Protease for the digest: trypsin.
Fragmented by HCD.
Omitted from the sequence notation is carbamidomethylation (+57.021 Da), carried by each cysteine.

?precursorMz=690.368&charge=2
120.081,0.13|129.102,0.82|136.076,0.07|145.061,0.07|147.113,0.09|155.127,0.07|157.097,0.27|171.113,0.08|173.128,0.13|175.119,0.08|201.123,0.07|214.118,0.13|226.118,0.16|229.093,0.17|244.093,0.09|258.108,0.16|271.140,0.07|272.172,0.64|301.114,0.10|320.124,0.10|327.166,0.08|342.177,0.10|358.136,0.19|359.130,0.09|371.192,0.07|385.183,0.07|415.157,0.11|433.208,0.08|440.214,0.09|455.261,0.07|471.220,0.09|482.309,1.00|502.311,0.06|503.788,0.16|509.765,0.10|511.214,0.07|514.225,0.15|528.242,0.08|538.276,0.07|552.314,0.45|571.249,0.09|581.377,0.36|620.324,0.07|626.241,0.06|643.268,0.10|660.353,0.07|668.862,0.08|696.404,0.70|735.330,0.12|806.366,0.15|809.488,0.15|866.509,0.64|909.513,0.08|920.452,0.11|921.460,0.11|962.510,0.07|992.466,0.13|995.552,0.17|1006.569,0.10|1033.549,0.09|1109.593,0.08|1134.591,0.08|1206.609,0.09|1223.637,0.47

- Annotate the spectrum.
  a1 129.10
b1 157.10
internal GI 171.11
y1 175.12
b2 214.12
internal GGN 229.09
internal NE 244.09
b3 271.14
y2 272.17
internal GNE 301.11
internal GGNE 358.14
b4 385.18
y4 482.31
b5 514.23
b6 571.25
y5 581.38
y6 696.40
y7 809.49
y8 866.51
y9 995.55
y10 1109.59
y12-NH3 1206.61
y12 1223.64

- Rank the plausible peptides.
  1. (+43.01)-IGGNEGIDVPIPR: confident